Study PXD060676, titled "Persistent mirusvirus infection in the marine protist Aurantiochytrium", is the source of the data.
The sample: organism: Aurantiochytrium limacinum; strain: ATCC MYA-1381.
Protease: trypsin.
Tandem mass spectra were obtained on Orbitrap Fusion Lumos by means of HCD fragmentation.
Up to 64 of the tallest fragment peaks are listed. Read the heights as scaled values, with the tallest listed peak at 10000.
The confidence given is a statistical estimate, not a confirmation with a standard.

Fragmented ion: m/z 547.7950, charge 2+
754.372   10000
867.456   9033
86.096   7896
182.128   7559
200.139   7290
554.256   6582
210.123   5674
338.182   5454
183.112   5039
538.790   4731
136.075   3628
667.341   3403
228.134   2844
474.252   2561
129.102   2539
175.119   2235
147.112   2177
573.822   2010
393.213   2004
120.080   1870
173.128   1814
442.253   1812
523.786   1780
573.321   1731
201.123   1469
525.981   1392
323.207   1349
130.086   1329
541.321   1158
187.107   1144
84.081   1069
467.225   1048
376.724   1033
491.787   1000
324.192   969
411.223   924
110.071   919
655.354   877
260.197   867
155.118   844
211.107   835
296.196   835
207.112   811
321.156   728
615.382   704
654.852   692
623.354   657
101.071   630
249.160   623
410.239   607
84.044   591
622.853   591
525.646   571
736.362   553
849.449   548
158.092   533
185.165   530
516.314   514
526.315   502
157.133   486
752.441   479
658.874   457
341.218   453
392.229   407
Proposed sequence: QVISLSEYR
Probability: 0.99
Mods: none; Precursor error: -1.2 ppm; Matched intensity: 65%; Cleavages seen: 7 of 8; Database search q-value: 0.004; Measured neutral mass: 1093.575 Da; Specificity: one end was not made by the enzyme; Order taken from the database: Q1-V2
Peak identities:
- imm. E-H2O, 84.04
- imm. L/I, 86.10
- a1, 101.07
- imm. Y, 136.08
- y1-NH3, 158.09
- IS-CO internal, 173.13
- y1, 175.12
- IS-H2O internal, 183.11
- a2, 200.14
- IS internal, 201.12
- b2-H2O, 210.12
- b2-NH3, 211.11
- b2, 228.13
- y2-NH3, 321.16
- b3-H2O, 323.21
- b3-NH3, 324.19
- y2, 338.18
- b3, 341.22
- b4-H2O, 410.24
- b4-NH3, 411.22
- y3, 467.23
- parent-H2O^2, 538.79
- y4, 554.26
- y5, 667.34
- y6-H2O, 736.36
- y6, 754.37
- y7-H2O, 849.45
- y7, 867.46